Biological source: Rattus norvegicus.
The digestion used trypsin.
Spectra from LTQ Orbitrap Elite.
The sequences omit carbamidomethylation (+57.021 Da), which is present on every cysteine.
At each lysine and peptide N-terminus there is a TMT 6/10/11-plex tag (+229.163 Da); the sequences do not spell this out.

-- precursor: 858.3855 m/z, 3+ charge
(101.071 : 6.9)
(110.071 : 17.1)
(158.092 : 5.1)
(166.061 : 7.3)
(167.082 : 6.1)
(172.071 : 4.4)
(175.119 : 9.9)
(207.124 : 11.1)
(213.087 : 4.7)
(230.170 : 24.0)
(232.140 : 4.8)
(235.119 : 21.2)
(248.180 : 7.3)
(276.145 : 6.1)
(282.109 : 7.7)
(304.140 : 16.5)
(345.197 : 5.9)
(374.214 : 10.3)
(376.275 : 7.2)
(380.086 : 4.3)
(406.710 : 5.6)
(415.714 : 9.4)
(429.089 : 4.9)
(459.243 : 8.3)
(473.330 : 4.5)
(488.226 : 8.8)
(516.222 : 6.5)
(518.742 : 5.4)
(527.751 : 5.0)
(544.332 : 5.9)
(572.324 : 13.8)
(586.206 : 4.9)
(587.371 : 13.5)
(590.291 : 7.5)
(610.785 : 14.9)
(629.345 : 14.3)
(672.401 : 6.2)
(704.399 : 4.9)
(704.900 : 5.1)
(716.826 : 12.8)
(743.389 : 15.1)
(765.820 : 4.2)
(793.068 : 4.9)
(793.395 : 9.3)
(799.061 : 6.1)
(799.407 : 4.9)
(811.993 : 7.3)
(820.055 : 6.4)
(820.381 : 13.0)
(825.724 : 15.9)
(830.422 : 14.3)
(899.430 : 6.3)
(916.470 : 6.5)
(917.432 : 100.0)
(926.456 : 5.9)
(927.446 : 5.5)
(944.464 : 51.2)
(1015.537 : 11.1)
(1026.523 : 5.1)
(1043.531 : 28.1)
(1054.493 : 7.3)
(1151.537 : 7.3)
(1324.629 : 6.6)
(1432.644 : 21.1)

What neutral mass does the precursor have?
Result 2572.135 Da; calc: (m/z − 1.00728) × 3.

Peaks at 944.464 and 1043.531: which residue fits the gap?
Here the gap is 99.067, a match for valine (V) with its residue mass of 99.068.

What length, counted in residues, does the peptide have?
Length: 22 residues.

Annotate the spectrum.
175.119 -> y1, 232.140 -> y2, 374.214 -> y4, 590.291 -> y6, 820.381 -> y8, 917.432 -> y9, 1054.493 -> y10, 527.751 -> y10²⁺, 1151.537 -> y11, 765.820 -> y14²⁺, 345.197 -> b1, 459.243 -> b2, 572.324 -> b3, 629.345 -> b4, 743.389 -> b5, 830.422 -> b6, 944.464 -> b7, 1043.531 -> b8, 158.092 -> y1-NH3, 899.430 -> y9-H2O, 518.742 -> y10-H2O²⁺, 610.785 -> y12-H3PO4²⁺, 1432.644 -> y14-H3PO4, 716.826 -> y14-H3PO4²⁺, 926.456 -> b7-H2O, 927.446 -> b7-NH3, 1324.629 -> b11-H3PO4, 544.332 -> a3, 916.470 -> a7, 1015.537 -> a8, 825.724 -> precursor-H3PO4³⁺, 172.071 -> GN internal, 207.124 -> PH-CO internal, 213.087 -> PD internal, 235.119 -> PH internal, 380.086 -> PDS[Phospho] internal, 110.071 -> imm H, 230.170 -> intact tag

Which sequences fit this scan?
  DNLGNSNVPDS[Phospho]PHPTESEAAGR (0.99)

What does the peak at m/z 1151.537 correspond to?
m/z 1151.537 is y11: the last 11 residues (PHPTESEAAGR), charge 1+.

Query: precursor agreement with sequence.
The theoretical value, m/z 858.3871, yields a relative error of -1.8 ppm.